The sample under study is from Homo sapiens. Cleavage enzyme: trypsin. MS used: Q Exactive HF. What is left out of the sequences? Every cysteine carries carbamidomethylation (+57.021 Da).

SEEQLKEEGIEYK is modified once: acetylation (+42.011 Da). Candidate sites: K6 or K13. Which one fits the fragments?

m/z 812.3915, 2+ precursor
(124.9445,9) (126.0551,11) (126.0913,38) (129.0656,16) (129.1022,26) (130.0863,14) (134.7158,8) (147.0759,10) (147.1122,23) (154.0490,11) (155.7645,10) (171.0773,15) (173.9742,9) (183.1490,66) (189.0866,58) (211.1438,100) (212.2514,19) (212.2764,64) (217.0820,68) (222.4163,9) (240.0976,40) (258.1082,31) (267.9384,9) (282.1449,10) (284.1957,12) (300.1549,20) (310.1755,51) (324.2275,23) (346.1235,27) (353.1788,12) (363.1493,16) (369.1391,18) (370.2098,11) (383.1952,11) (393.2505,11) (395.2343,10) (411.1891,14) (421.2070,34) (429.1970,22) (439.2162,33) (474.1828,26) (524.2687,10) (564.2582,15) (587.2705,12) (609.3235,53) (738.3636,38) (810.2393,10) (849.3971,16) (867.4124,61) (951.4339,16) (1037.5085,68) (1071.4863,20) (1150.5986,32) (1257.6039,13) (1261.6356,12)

The signal assigned to y2 at 310.1755, y5 at 609.3235 and y7 at 867.4124 is compatible with K6 and not with K13. The site is K6, and the peptide is written SEEQLK[+42.0106]EEGIEYK.

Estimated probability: 99%
Marked peaks: 126.0913 is immonium K(ac)-17; 129.1022 is y1-18; 130.0863 is y1-17; 147.1122 is y1; 189.0866 is a2; 217.0820 is b2; 240.0976 is EQ-18 internal; 258.1082 is EQ internal; 282.1449 is K[+42.0106]E-18 internal; 284.1957 is LK[+42.0106] internal; 300.1549 is K[+42.0106]E internal; 310.1755 is y2; 346.1235 is b3; 411.1891 is K[+42.0106]EE-18 internal; 421.2070 is y3-18; 429.1970 is K[+42.0106]EE internal; 439.2162 is y3; 474.1828 is b4; 587.2705 is b5; 609.3235 is y5; 738.3636 is y6; 849.3971 is y7-18; 867.4124 is y7; 1037.5085 is y8; 1150.5986 is y9; 1261.6356 is y10-17